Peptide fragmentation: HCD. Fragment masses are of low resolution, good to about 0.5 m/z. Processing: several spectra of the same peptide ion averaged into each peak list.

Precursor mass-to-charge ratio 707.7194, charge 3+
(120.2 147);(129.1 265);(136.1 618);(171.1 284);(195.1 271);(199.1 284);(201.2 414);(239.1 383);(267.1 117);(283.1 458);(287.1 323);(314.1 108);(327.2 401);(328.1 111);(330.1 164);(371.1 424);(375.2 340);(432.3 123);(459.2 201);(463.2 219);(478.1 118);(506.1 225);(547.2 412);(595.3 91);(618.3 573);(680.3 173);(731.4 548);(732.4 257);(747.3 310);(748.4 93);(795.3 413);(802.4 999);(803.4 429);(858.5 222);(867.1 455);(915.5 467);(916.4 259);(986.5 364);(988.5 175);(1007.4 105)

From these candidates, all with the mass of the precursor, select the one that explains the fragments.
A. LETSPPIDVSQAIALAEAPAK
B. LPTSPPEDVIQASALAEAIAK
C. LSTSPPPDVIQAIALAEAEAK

Option C: LSTSPPPDVIQAIALAEAEAK.

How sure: almost certain
Ion assignments:
547.2 → y5
618.3 → y6
731.4 → y7
802.4 → y8
915.5 → y9
986.5 → y10
867.1 → y17++
201.2 → b2
195.1 → b4++
680.3 → b7
795.3 → b8
1007.4 → b10
988.5 → b20++
129.1 → y1-H2O
330.1 → y3-NH3
595.3 → b12-H2O++ or b12-NH3++
858.5 → y17-NH3++ or y17-H2O++
732.4 → y7 M+1
803.4 → y8 M+1
916.4 → y9 M+1